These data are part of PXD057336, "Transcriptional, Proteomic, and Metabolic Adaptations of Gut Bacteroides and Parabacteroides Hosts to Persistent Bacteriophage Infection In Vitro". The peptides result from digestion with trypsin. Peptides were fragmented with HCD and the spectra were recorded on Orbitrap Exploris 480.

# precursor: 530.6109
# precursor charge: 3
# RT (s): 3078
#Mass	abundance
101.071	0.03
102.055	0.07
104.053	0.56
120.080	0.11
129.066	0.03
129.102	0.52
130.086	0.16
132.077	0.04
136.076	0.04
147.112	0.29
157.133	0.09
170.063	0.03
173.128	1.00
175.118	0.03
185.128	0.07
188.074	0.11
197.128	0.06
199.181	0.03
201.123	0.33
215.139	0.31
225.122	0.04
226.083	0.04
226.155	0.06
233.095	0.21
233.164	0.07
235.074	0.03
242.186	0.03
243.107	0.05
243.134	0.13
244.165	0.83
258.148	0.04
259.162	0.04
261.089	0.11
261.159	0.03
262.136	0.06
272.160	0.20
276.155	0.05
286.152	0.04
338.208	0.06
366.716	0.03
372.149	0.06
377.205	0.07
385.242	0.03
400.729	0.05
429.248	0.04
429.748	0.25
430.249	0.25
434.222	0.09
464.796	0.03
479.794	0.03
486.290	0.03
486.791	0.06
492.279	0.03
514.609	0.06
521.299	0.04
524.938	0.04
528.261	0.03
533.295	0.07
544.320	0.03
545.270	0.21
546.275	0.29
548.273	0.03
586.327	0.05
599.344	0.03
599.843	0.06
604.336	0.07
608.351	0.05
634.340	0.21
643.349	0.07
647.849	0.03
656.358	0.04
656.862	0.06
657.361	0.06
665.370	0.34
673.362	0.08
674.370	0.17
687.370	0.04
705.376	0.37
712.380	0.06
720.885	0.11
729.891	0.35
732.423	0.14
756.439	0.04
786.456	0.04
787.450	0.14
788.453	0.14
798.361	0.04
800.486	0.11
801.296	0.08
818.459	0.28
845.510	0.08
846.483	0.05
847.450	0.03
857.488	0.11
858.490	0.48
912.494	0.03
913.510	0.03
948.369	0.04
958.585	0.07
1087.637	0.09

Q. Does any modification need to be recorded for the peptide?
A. None.

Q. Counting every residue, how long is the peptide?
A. The peptide has 13 residues.

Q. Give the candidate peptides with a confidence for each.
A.
1. MENQELIKQVTEK (99%)

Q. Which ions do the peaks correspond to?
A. y1 = 147.112, y2 = 276.155, y3 = 377.205, y6 = 732.423, y6++ = 366.716, y7 = 845.510, y8 = 958.585, y8++ = 479.794, y9 = 1087.637, y9++ = 544.320, y10++ = 608.351, y11++ = 665.370, y12++ = 729.891, b2 = 261.089, y1-H2O = 129.102, y1-NH3 = 130.086, y2-H2O = 258.148, y10-H2O++ = 599.344, y11-NH3++ = 656.862, y12-H2O++ = 720.885, a2 = 233.095, p-NH3+++ = 524.938, ENQ internal = 372.149, immonium Q = 101.071, immonium E = 102.055, immonium M = 104.053, y11-NH3++ iso1 = 657.361
Further peaks fit a co-eluting peptide: SIAIKPWDK (2+, m/z 529.30): b2 = 201.123, b3 = 272.160, b4 = 385.242, y4 = 545.270, y5 = 673.362, y7 = 857.488